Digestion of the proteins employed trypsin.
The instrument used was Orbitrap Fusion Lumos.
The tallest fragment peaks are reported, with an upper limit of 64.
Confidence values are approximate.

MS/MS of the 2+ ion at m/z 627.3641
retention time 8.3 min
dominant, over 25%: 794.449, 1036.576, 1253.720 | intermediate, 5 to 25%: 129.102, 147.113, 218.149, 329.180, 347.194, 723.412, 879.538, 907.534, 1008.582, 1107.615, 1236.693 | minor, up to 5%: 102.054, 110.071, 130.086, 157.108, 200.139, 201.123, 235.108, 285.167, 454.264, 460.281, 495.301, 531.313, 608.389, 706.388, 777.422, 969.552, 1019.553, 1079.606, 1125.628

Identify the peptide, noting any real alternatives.
RQPILDAIEAK, 99%

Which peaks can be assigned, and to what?
y1 +K	147.113
y2 +A	218.149
y3 +E	347.194
y4 +I	460.281
y5 +A	531.313
y9	969.552
b2 +RQ	285.167
b4 +PI	495.301
b5 +L	608.389
b6 +D	723.412
b7 +A	794.449
b8 +I	907.534
b9 +E	1036.576
b10 +A	1107.615
y1-H2O	129.102
y1-NH3	130.086
y2-H2O	200.139
y2-NH3	201.123
y3-H2O	329.180
y10-H2O	1079.606
b6-NH3	706.388
b7-NH3	777.422
b9-NH3	1019.553
a8	879.538
a9	1008.582
parent	1253.720
imm E	102.054